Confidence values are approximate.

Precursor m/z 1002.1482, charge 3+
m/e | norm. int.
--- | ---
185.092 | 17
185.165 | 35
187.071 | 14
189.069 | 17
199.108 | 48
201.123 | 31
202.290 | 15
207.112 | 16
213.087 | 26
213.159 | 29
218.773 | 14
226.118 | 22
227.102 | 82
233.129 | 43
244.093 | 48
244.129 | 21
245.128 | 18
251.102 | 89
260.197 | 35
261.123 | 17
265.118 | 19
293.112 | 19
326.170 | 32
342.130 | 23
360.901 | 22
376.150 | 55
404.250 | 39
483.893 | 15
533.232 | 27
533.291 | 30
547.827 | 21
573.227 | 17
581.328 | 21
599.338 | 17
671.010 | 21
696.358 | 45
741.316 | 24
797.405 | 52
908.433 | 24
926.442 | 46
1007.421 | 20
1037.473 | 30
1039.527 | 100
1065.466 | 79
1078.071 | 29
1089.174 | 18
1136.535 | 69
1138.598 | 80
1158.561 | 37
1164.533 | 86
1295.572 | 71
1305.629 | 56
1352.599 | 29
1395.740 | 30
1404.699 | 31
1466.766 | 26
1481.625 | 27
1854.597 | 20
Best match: PYDVDRDGFVMGEGAGSLVIETYESAVK 99%
Molecular formula: C132H202N32O46S
Calculated mass: 3003.4172 Da
Mass error: +1.9 ppm
Cleavages seen: 16 of 27
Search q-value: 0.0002
Protein match: 3-oxoacyl-[acyl-carrier-protein] synthase 2 (fabF, Q8KAN8)
Taxon: Chlorobaculum tepidum
Assignments: 404.250 y4 | 533.291 y5 +E | 696.358 y6 +Y | 797.405 y7 +T | 926.442 y8 +E | 1039.527 y9 +I | 1138.598 y10 +V | 1395.740 y13 +GSL | 1466.766 y14 +A | 261.123 b2 +PY | 376.150 b3 +D | 1065.466 b9 | 533.232 b9^2+ | 1164.533 b10 +V | 1295.572 b11 +M | 1352.599 b12 +G | 1481.625 b13 +E | 741.316 b13^2+ | 908.433 y8-H2O | 233.129 a2 | 1037.473 a9 | 1136.535 a10 | 185.165 LV-CO internal | 187.071 GE internal | 189.069 MG internal | 201.123 SL internal | 213.159 LV internal | 244.093 GEG internal | 265.118 TY internal | 293.112 YE internal

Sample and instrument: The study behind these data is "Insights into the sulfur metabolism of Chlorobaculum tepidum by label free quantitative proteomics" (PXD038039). Sample species: Chlorobaculum tepidum TLS. Conditions of this sample: material: whole cell lysate; time: 20 hours post incubation. The digest was prepared with trypsin. The fragments were produced by HCD.